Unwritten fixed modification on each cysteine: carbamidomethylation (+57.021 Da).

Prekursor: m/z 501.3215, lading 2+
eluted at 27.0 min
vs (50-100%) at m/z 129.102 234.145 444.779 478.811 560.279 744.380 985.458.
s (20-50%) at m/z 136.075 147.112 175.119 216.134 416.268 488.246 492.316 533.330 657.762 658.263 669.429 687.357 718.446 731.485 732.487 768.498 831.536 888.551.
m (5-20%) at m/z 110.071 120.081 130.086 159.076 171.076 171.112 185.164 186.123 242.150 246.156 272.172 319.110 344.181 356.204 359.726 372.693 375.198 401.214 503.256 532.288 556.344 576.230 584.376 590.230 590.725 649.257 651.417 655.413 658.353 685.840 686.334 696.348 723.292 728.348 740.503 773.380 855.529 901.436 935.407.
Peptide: LGLKEVKSK 95%
PTMs: none; Calculated mass: 1000.6281 Da; Error: +0.4 ppm; Backbone bonds with an ion: 5 of 8; Protein match: DENN domain-containing protein 1B (DENND1B, Q6P3S1); Taxon: Homo sapiens; Precursor neutral mass: 1000.628 Da
Fragment annotation:
- y8(2+), 444.779
- y1-H2O, 129.102
- y2, 234.145
- y8, 888.551
- b7, 768.498
- y6, 718.446
- y7(2+), 416.268
- y1, 147.112
- precursor-H2O(2+), 492.316
- y7, 831.536
- y2-H2O, 216.134
- b8, 855.529
- b2, 171.112
- y1-NH3, 130.086
- a7, 740.503
- y6(2+), 359.726

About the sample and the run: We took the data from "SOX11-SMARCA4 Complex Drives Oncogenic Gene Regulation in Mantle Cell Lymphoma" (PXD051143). Species of origin: Homo sapiens. Proteins were digested with trypsin. Fragmentation: HCD; instrument: Orbitrap Fusion Lumos.